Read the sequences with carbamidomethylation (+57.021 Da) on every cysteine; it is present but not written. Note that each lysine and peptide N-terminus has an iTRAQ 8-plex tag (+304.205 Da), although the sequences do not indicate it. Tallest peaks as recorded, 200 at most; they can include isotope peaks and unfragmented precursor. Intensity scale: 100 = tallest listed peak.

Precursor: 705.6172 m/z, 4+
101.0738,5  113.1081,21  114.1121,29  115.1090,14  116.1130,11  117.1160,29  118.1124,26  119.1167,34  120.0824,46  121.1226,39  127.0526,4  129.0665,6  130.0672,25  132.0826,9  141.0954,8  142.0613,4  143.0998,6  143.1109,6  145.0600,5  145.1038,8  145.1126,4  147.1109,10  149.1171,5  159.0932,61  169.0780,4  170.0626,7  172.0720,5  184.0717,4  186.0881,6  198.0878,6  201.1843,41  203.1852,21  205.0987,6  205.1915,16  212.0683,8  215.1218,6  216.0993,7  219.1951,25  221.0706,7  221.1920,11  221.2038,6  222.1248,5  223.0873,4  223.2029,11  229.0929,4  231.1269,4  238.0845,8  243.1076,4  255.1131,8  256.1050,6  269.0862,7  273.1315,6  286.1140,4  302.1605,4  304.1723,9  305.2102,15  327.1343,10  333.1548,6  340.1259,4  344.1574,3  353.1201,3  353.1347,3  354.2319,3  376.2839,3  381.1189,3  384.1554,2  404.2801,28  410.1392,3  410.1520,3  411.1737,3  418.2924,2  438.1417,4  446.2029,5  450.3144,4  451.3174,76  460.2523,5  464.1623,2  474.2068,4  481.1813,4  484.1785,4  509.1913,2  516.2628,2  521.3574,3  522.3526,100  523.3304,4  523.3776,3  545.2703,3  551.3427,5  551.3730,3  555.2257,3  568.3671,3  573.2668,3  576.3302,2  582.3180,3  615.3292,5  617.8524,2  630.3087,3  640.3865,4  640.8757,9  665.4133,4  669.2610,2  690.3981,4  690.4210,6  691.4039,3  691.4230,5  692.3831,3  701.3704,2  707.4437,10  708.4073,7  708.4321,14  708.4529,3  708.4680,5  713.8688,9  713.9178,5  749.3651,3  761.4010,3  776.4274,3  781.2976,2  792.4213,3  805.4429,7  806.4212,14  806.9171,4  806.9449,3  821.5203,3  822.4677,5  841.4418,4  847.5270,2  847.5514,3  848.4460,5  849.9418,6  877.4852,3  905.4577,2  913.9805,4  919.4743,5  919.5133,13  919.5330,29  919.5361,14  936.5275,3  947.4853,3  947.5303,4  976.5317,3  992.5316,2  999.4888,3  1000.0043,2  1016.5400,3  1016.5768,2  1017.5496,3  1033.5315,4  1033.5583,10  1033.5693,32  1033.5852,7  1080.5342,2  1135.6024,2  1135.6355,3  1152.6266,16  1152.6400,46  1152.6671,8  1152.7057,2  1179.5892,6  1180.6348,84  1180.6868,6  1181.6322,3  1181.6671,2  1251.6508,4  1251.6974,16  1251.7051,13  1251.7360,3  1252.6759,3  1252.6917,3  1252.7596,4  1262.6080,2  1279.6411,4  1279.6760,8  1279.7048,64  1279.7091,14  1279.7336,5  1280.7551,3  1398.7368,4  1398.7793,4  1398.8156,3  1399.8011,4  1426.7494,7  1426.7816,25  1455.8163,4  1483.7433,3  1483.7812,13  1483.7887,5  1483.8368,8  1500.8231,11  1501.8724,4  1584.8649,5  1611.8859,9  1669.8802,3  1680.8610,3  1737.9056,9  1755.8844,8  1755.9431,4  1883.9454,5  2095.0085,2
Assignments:
451.3174	y1 +K
522.3526	y2 +A
708.4321	y3 +W
822.4677	y4 +N
936.5275	y5 +N
404.2801	b1 +V
551.3427	b2 +F
707.4437	b3 +R
354.2319	b3²⁺
919.5330	b5 +PD
1033.5693	b6 +N
1180.6348	b7 +F
1279.7091	b8 +V
1426.7816	b9 +F
1483.7887	b10 +G
1611.8859	b11 +Q
806.4212	b11²⁺
849.9418	b12²⁺ +S
1755.8844	b13 +G
913.9805	b14²⁺ +A
1883.9454	b15 +G
999.4888	b16²⁺ +N
805.4429	y4-NH3
919.4743	y5-NH3
460.2523	y5-NH3²⁺
690.4210	b3-NH3
1016.5400	b6-NH3
582.3180	b7-NH3²⁺
1680.8610	b12-H2O
841.4418	b12-NH3²⁺
1737.9056	b13-H2O
905.4577	b14-NH3²⁺
2095.0085	b17-NH3
376.2839	a1
1152.6400	a7
1251.7051	a8
1398.7793	a9
701.3704	precursor-NH3⁴⁺
129.0665	int. GA
145.0600	int. SG
172.0720	int. GN
186.0881	int. GQ
229.0929	int. NN
243.1076	int. AGN
286.1140	int. GNN
333.1548	int. FGQ
344.1574	int. QSGA
573.2668	int. PDNFV
159.0932	Imm-W
305.2102	cleaved tag
113.1081	reporter
114.1121	reporter
115.1090	reporter
116.1130	reporter
117.1160	reporter
118.1124	reporter
119.1167	reporter
121.1226	reporter
691.4230	b3-NH3+i
708.4529	b3+i
806.9171	b11²⁺+i
1017.5496	b6-NH3+i
1181.6322	b7+i
Match: VFRPDNFVFGQSGAGNNWAK 99%
Mods: only the fixed ones | Formula: C115[13C]14H191N35[15N]2O34 | Monoisotopic mass: 2818.4765 Da | Mass error: -13.0 ppm | Share of listed intensity explained: 52% | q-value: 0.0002 | Order not fixed by the main ion series: P4-D5

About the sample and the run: Origin (species): Arachis hypogaea. The sample: run type: fraction series; material: shell; extract: high-pH reversed-phase peptide fraction; itraq channels: mixed treatment conditions. enzyme=trypsin. Tandem mass spectra were obtained on TripleTOF 5600.